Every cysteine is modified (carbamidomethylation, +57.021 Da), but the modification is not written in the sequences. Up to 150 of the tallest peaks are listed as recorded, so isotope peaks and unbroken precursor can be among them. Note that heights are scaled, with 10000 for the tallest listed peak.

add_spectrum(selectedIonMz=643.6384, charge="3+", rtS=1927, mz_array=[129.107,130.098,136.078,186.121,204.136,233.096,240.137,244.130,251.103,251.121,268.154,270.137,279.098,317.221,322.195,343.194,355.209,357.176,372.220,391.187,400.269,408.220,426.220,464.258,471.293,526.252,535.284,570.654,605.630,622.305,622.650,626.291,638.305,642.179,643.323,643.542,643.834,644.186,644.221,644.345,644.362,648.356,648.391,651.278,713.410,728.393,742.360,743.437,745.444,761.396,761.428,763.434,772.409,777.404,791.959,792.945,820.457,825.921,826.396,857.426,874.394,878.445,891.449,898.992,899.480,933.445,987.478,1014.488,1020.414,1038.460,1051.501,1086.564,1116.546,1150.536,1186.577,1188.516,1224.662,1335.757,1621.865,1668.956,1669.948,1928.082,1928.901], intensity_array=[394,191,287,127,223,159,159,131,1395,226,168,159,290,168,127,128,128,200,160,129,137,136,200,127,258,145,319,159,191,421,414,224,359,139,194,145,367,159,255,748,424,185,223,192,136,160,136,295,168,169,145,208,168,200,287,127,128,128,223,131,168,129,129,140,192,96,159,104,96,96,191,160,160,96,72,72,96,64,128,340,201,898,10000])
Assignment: DYEKDKVCNELAM[+15.9949]LGK
Assignment confidence: confident
Modifications: oxidation on M13 | Chemical formula: C81H133N21O29S2 | Precursor mass error: -4.4 ppm | Matched intensity: 17% | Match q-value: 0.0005 | Protein match: Vitamin D-binding protein (Gc, P21614) | Residues: 22-37 | Organism: Mus musculus | Measured neutral mass: 1927.893 Da | Order not shown by the fragments: D1-Y2, K4-D5, K6-V7, N9-E10, G15-K16
Fragment assignments:
m/z 136.078: imm(Y)
m/z 204.136: y(2)
m/z 251.103: a(2)
m/z 268.154: y(5)^2
m/z 279.098: b(2)
m/z 317.221: y(3)
m/z 464.258: y(4)
m/z 471.293: y(5)-64
m/z 526.252: y(9)^2
m/z 535.284: y(5)
m/z 648.391: y(6)
m/z 651.278: b(5)
m/z 761.396: y(13)^2
m/z 825.921: y(14)^2
m/z 878.445: b(7)
m/z 891.449: y(8)
m/z 1038.460: b(8)
m/z 1051.501: y(9)
m/z 1086.564: y(10)-64

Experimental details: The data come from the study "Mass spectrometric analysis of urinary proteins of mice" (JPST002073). The sample was sourced from Mus musculus. Proteolysis: trypsin. Mass spectrometer: TripleTOF 5600.